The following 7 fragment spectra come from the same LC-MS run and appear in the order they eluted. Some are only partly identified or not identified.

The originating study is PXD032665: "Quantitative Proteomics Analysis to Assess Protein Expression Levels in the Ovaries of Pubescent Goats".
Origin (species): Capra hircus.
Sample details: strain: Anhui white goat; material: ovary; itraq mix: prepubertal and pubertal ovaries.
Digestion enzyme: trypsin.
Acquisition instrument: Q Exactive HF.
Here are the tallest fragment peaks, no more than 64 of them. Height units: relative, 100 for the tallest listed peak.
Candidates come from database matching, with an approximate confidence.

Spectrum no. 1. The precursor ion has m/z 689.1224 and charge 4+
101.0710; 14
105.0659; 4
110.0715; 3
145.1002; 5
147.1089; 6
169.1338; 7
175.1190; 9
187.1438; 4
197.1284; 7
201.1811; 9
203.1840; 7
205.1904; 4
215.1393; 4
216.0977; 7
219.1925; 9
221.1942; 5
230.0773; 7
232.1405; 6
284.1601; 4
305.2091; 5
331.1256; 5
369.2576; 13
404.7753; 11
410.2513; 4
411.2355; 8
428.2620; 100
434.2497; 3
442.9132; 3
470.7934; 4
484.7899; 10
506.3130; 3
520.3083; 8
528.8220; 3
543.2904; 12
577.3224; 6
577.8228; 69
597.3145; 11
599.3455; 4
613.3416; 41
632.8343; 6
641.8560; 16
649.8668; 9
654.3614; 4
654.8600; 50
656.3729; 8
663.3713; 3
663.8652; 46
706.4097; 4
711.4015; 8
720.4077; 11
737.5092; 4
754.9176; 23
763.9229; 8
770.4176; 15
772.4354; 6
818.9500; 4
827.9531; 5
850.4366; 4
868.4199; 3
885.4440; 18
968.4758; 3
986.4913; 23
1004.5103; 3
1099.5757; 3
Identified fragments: 101.0710 [Q immonium], 169.1338 [internal PV-CO], 175.1190 [y1], 187.1438 [internal TL-CO], 197.1284 [internal PV], 215.1393 [internal TL], 216.0977 [internal SQ], 230.0773 [internal N(deam)N], 232.1405 [y2], 305.2091 [cleaved tag], 331.1256 [internal TN(deam)N], 369.2576 [b1^2+], 404.7753 [b2^2+], 410.2513 [y4-H2O], 411.2355 [y4-NH3], 428.2620 [y4], 484.7899 [b3^2+], 520.3083 [b4^2+], 543.2904 [y5], 577.8228 [b5^2+], 613.3416 [b6^2+], 654.8600 [b7-H2O^2+], 656.3729 [y6], 663.8652 [b7^2+], 711.4015 [b8-H2O^2+], 720.4077 [b8^2+], 737.5092 [b1], 754.9176 [b9-H2O^2+], 763.9229 [b9^2+], 770.4176 [y7], 818.9500 [b10-H2O^2+], 827.9531 [b10^2+], 868.4199 [y8-NH3], 885.4440 [y8], 968.4758 [y9-H2O], 986.4913 [y9], 1099.5757 [y10]
Matches: {"(itraq8)-K(itraq8)AC(cam)ADATLSQITN(deam)NIDPVGR": 0.98}
Modified residues: an iTRAQ 8-plex tag on the N-terminus, an iTRAQ 8-plex tag on K1, carbamidomethylation on C3 and deamidation on N13
Share of listed intensity explained: 80%
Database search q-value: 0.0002
From protein: G protein subunit beta 1 (GNB1, A0A452E4A8)
Taxon: Capra hircus
Measured neutral mass: 2752.460 Da
Order not shown by the fragments: P17-V18

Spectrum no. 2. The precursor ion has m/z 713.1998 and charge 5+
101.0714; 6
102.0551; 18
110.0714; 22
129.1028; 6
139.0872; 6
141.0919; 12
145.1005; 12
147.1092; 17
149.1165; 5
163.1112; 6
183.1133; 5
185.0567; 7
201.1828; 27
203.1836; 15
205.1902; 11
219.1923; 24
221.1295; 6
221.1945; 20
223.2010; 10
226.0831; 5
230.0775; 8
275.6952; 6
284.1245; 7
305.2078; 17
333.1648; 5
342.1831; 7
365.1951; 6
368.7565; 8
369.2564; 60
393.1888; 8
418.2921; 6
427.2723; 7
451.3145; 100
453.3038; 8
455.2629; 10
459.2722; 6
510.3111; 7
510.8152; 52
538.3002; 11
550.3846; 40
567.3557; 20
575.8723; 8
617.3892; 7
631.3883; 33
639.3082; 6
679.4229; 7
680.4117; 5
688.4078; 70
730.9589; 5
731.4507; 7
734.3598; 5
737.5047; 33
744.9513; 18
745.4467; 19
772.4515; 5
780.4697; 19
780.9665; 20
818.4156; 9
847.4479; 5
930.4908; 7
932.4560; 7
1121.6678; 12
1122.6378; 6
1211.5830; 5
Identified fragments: 101.0714 [Q immonium], 102.0551 [E immonium], 110.0714 [H immonium], 230.0775 [internal NN(deam)], 275.6952 [y2^2+], 284.1245 [internal PAD], 369.2564 [b1^2+], 393.1888 [internal PGTH], 451.3145 [y1], 453.3038 [b3^2+], 455.2629 [internal PPFI], 510.8152 [b4^2+], 550.3846 [y2], 567.3557 [b5^2+], 631.3883 [b6^2+], 639.3082 [internal PADLQN], 679.4229 [y3], 688.4078 [b7^2+], 737.5047 [b1], 744.9513 [b8^2+], 745.4467 [b8^2+ isotope], 780.4697 [b9^2+], 780.9665 [b9^2+ isotope]
Matches: {"(itraq8)-K(itraq8)PADLQNLAPGTHPPFITFNN(deam)EVK(itraq8)": 0.45, "(itraq8)-K(itraq8)PADLQNLAPGTHPPFITFN(deam)NEVK(itraq8)": 0.25, "(itraq8)-K(itraq8)PADLQNLAPGTHPPFITFNNEVK(itraq8) picked at isotope +1": 0.15}
The 1 Da shift has two readings: isotope or deamidation.
Measured neutral mass: 3560.963 Da

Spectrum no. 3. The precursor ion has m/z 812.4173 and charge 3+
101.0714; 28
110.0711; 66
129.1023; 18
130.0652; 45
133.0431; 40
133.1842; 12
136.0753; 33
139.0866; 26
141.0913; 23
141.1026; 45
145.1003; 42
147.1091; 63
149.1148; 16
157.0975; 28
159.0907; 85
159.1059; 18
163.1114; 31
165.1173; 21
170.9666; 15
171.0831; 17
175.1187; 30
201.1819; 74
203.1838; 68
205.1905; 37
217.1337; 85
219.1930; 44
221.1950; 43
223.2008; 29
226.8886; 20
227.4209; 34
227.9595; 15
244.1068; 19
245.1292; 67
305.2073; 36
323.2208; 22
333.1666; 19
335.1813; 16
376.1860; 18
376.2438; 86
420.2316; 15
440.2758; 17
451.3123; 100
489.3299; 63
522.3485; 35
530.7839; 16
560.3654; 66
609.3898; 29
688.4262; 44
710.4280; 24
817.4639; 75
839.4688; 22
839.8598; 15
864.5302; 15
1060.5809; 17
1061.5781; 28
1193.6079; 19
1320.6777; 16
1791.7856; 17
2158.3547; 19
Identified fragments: 101.0714 [Q immonium], 133.0431 [C(cam) immonium], 159.0907 [W immonium], 305.2073 [cleaved tag], 376.2438 [b1], 420.2316 [y5^2+], 451.3123 [y1], 489.3299 [b2], 522.3485 [y2], 560.3654 [b3], 609.3898 [y3], 688.4262 [b4], 710.4280 [y4], 817.4639 [b5], 839.4688 [y5], 1060.5809 [b7], 1061.5781 [b7 isotope]
Matches: {"(itraq8)-ALAQEWGC(cam)PFMETSAK(itraq8) picked at isotope +1": 0.99}
Modified residues: an iTRAQ 8-plex tag on the N-terminus, carbamidomethylation on C8 and an iTRAQ 8-plex tag on K16
Share of listed intensity explained: 38%
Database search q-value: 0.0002
From protein: Ras-related protein Rap-2 (RAP2C, A0A452FIM9)
Taxon: Capra hircus
Measured neutral mass: 2434.230 Da (M+1 peak)
Order not shown by the fragments: W6-G7, C8-M11

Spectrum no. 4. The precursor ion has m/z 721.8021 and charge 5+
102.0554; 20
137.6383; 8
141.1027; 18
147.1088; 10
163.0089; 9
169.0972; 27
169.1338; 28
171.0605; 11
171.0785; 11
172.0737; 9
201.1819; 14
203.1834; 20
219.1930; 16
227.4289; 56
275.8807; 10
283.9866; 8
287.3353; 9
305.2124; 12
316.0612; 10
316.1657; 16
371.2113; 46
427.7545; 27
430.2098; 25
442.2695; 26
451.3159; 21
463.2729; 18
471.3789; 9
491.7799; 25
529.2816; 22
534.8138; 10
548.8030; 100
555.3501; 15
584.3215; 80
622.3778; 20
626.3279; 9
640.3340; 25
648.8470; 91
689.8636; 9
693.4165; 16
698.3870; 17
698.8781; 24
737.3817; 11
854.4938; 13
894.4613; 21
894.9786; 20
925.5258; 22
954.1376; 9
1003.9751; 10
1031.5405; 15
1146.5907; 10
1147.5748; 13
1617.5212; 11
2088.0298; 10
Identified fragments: 102.0554 [E immonium], 141.1027 [internal PA-CO], 169.0972 [internal PA], 305.2124 [cleaved tag], 316.1657 [internal PAF], 371.2113 [b4^2+], 427.7545 [b5^2+], 442.2695 [b1], 451.3159 [y1], 463.2729 [b6^2+], 491.7799 [b7^2+], 548.8030 [b8^2+], 555.3501 [b2], 584.3215 [b9^2+], 622.3778 [y3], 626.3279 [internal PVPAFN], 640.3340 [b10-NH3^2+], 648.8470 [b10^2+], 689.8636 [b11-NH3^2+], 693.4165 [y4], 698.3870 [b11^2+], 854.4938 [b5], 894.4613 [y15^2+], 925.5258 [b6], 1031.5405 [y8], 1146.5907 [y9]
Matches: {"(itraq8)-HIADLAGNAEVILPVPAFNVIN(deam)GGSHAGNK(itraq8)": 0.85, "something else": 0.15}
Modified residues: an iTRAQ 8-plex tag on the N-terminus, deamidation on N22 and an iTRAQ 8-plex tag on K30
Share of listed intensity explained: 64%
Measured neutral mass: 3603.974 Da
Order not shown by the fragments: A3-D4, I12-V15, P16-I21, G23-H26, G28-N29

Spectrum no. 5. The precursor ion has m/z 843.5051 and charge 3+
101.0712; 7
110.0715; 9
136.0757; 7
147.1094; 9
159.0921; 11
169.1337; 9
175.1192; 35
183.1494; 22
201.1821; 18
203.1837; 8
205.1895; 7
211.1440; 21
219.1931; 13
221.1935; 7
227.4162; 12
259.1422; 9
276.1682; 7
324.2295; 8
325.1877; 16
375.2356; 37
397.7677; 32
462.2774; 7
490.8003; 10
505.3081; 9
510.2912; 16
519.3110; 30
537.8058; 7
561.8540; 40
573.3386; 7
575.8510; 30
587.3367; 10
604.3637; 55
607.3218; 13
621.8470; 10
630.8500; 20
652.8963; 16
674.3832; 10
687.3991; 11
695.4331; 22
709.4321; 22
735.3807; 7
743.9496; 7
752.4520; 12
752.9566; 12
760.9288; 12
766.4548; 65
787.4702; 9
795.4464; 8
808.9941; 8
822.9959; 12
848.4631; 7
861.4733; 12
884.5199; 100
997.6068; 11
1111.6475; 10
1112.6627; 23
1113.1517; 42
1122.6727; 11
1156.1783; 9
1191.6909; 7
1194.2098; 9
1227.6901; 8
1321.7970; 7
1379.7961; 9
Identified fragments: 175.1192 [y1], 183.1494 [internal PL-CO], 211.1440 [internal PL], 259.1422 [y2-NH3], 276.1682 [y2], 324.2295 [internal IPL], 325.1877 [internal PLN], 375.2356 [y3], 490.8003 [b3^2+], 510.2912 [internal PLLAD], 519.3110 [b4^2+], 575.8510 [b5^2+], 604.3637 [b6^2+], 652.8963 [b7^2+], 674.3832 [y6], 709.4321 [b8^2+], 766.4548 [b9^2+], 787.4702 [y7], 822.9959 [b10^2+], 884.5199 [y8], 997.6068 [y9], 1111.6475 [y10], 1321.7970 [y12]
Matches: {"(itraq8)-K(itraq8)E(cam)GGLGPLNIPLLADVTR": 0.75, "something else": 0.25}
Measured neutral mass: 2527.493 Da

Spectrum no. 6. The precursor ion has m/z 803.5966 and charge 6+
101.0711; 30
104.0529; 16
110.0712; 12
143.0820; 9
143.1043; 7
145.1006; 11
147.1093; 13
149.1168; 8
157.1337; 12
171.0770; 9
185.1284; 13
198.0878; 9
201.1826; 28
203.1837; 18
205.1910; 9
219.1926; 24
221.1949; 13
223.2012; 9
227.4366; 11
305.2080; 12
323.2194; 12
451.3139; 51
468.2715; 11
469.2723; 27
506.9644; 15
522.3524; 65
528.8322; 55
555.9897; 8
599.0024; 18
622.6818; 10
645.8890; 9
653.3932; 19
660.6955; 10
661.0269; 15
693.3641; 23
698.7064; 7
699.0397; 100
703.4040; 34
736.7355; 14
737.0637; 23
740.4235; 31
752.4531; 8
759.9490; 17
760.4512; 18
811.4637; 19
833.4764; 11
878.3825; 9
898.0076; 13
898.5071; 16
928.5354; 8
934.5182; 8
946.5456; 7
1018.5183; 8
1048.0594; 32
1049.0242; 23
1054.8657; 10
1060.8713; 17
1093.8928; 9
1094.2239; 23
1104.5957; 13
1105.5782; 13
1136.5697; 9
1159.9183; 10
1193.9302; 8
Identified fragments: 101.0711 [Q immonium], 104.0529 [M immonium], 110.0712 [H immonium], 157.1337 [internal LA-CO], 185.1284 [internal LA], 451.3139 [y1], 468.2715 [b1], 469.2723 [b7^3+], 506.9644 [b8^3+], 522.3524 [y2], 528.8322 [b4^2+], 555.9897 [b9^3+], 599.0024 [b10^3+], 622.6818 [b11^3+], 645.8890 [b6^2+], 653.3932 [y3], 660.6955 [b12^3+], 661.0269 [b12^3+ isotope], 699.0397 [b13^3+], 703.4040 [b7^2+], 736.7355 [b14^3+], 737.0637 [b14^3+ isotope], 740.4235 [y4], 759.9490 [b8^2+], 760.4512 [y12-H2O^2+], 811.4637 [y5], 833.4764 [b9^2+], 898.0076 [b10^2+], 898.5071 [b10^2+ isotope], 1048.0594 [b13^2+], 1104.5957 [b14^2+]
Matches: {"(itraq8)-YGVK(itraq8)PHDIFEANDLFENTNHTQVQSTLLALASMAK(itraq8) picked at isotope +1": 0.70, "(itraq8)-YGVK(itraq8)PHDIFEANDLFENTN(deam)HTQVQSTLLALASMAK(itraq8)": 0.10, "(itraq8)-YGVK(itraq8)PHDIFEANDLFEN(deam)TNHTQVQSTLLALASMAK(itraq8)": 0.05, "something else": 0.15}
The 1 Da shift has two readings: isotope or deamidation.
From protein: Calponin (CNN1, A0A8C2R1S3)
Taxon: Capra hircus
Measured neutral mass: 4815.536 Da (M+1 peak)

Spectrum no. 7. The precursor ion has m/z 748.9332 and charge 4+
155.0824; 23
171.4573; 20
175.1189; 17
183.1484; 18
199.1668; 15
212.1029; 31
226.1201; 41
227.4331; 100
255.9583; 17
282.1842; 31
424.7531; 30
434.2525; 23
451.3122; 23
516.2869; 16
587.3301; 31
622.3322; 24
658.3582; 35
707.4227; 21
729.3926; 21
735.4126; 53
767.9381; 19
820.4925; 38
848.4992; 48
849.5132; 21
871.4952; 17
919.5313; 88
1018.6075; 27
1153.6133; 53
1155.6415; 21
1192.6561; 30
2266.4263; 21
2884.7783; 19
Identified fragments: 155.0824 [internal PG], 175.1189 [y1], 212.1029 [internal PN], 434.2525 [b1], 516.2869 [y6], 587.3301 [y7], 622.3322 [b3], 658.3582 [y8], 707.4227 [a4], 729.3926 [y9], 735.4126 [b4], 848.4992 [b5], 919.5313 [b6], 1018.6075 [b7], 1153.6133 [y14]
Matches: {"(itraq8)-ETSLLAVPGALSPLAIPNAAAAAAAAAAGR picked at isotope +2": 0.90}
Modified residues: an iTRAQ 8-plex tag on the N-terminus
Share of listed intensity explained: 51%
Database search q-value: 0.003
From protein: Polypyrimidine tract-binding protein 2 (PTBP2, A0A452G0D7)
Taxon: Capra hircus
Measured neutral mass: 2991.704 Da (M+2 peak)
Order not shown by the fragments: T2-S3, P8-I16, P17-A21, A25-G29